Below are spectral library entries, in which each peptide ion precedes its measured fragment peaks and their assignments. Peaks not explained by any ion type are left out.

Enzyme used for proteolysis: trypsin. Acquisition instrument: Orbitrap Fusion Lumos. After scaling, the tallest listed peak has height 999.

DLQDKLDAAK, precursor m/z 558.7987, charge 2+
129.1021 [323] [y1-H2O]
130.0862 [210] [y1-NH3]
143.0811 [59] [internal AA]
147.1129 [360] [y1]
200.1395 [52] [y2-H2O]
201.1233 [999] [a2]
218.1499 [141] [y2]
229.1183 [198] [b2]
244.0928 [83] [internal QD]
244.1288 [33] [internal DK]
289.1881 [237] [y3]
300.1554 [60] [internal LDA]
357.1765 [52] [b3]
372.1903 [34] [internal QDK]
404.2140 [162] [y4]
499.2868 [56] [y5-H2O]
517.2985 [208] [y5]
582.2914 [51] [b5-H2O]
583.2747 [113] [b5-NH3]
600.2996 [76] [b5]
645.3928 [224] [y6]
695.3702 [60] [b6-H2O]
713.3829 [90] [b6]
760.4188 [561] [y7]
828.4052 [180] [b7]
870.4624 [518] [y8-H2O]
871.4529 [637] [y8-NH3]
888.4769 [447] [y8]
899.4473 [102] [b8]
970.4844 [53] [b9]
1001.5616 [219] [y9]
Confidence: confident

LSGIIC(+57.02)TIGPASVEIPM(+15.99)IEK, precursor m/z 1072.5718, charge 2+
201.1233 [38] [b2]
226.1174 [38] [internal GPA]
230.1498 [45] [a3]
240.1337 [184] [b3-H2O]
258.1444 [268] [b3]
276.1568 [43] [y2]
343.2333 [273] [a4]
353.2176 [53] [b4-H2O]
357.1594 [120] [internal IC(+57.02)T-H2O]
358.1769 [100] [internal IPM(+15.99)]
371.2287 [250] [b4]
375.1687 [57] [internal IC(+57.02)T]
389.2401 [63] [y3]
456.3170 [60] [a5]
484.2377 [66] [internal PASVE]
484.3127 [60] [b5]
487.2210 [95] [internal EIPM(+15.99)]
569.3289 [811] [y5-CH4SO]
615.3096 [79] [y5-H2O]
626.3397 [33] [b6-H2O]
633.3252 [999] [y5]
682.4081 [78] [y6-CH4SO]
727.3752 [54] [b7-H2O]
746.4076 [105] [y6]
875.4539 [79] [y7]
997.5498 [41] [y9-CH4SO]
1061.5457 [37] [y9]
1222.6642 [292] [y12-CH4SO]
1229.6411 [119] [y11]
1286.6571 [203] [y12]
1596.8387 [32] [y15-CH4SO]
Confidence: confident